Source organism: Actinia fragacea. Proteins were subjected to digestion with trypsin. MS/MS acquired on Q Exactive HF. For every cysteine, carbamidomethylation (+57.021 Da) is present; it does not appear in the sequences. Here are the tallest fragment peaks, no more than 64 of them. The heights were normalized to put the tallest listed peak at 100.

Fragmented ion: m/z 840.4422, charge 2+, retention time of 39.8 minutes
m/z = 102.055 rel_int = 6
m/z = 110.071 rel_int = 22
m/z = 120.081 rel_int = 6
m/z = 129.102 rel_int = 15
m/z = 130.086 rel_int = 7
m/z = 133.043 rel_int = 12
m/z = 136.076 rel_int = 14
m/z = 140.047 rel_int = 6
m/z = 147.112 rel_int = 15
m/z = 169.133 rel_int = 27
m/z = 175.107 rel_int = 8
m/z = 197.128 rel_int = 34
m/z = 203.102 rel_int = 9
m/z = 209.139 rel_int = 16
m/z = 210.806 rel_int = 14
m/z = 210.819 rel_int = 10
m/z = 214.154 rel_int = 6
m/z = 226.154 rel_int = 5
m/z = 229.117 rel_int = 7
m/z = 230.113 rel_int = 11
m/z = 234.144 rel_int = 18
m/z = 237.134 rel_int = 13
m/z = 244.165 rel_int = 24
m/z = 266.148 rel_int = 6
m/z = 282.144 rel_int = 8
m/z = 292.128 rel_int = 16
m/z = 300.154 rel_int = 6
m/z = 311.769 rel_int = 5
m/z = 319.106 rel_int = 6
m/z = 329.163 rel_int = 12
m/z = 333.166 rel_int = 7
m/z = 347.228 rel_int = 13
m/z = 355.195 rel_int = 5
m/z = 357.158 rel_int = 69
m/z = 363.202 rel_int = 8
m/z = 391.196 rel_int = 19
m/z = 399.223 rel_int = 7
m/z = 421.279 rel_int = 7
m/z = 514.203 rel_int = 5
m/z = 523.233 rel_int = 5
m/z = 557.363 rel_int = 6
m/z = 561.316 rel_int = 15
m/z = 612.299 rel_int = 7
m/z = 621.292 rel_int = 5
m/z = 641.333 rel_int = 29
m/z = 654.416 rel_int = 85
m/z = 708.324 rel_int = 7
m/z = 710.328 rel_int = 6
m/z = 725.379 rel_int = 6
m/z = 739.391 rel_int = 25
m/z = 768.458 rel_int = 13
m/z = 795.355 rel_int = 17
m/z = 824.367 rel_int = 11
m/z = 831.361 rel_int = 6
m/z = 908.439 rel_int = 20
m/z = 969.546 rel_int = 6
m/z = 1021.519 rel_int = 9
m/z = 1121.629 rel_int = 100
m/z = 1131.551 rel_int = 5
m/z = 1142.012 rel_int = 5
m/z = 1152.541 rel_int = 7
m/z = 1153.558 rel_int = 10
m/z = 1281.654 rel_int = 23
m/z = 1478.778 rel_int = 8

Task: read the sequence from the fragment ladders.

The precursor is at m/z 840.4422, its charge is 2+, and its neutral mass is 1678.870 Da.

y series, read from the C-terminus, starting from water plus a proton (19.018):
y1 147.112: +128.094 = K
y2 234.144: +87.032 = S
y3 347.228: +113.084 = L/I
y5 557.363: +210.135 = a gap consistent with L/I + P
y6 654.416: +97.053 = P
y7 768.458: +114.042 = N
y? 1121.629: +353.171 = a stretch of undetermined residues
y? 1281.654: +160.025 = C(+57.02)
Difference between MH+ and the last y ion: 398.22 = a stretch of undetermined residues

b series, reading in from the N-terminus, initial value a proton (1.007):
b2 203.102: +202.095 = a gap consistent with A + M, or T + T
b3 300.154: +97.052 = P
b4 399.223: +99.069 = V

Partial sequence: (202.095 Da)PVC(353.171 Da)NP(210.135 Da)LSK. Each L may be isoleucine.

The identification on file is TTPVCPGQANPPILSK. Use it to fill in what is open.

TT weighs 202.095, for the gap of 202.095.
PGQA weighs 353.170, for the gap of 353.171.
PI weighs 210.137, for the gap of 210.135.
The peptide's calculated mass is 1678.871 Da.

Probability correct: 0.99
What each peak is:
y11	1121.629
y6	654.416
PVC internal	357.158
PV internal	197.128
y12^2+	641.333
PV-28 internal	169.133
y14^2+	739.391
y12	1281.654
y2	234.144
y1-18	129.102
y1	147.112
y11^2+	561.316
y7	768.458
y3	347.228
C(cam) immonium	133.043
b2	203.102
a2	175.107
b3-18	282.144
PPIL internal	421.279
y1-17	130.086
b4	399.223
b3	300.154
y5	557.363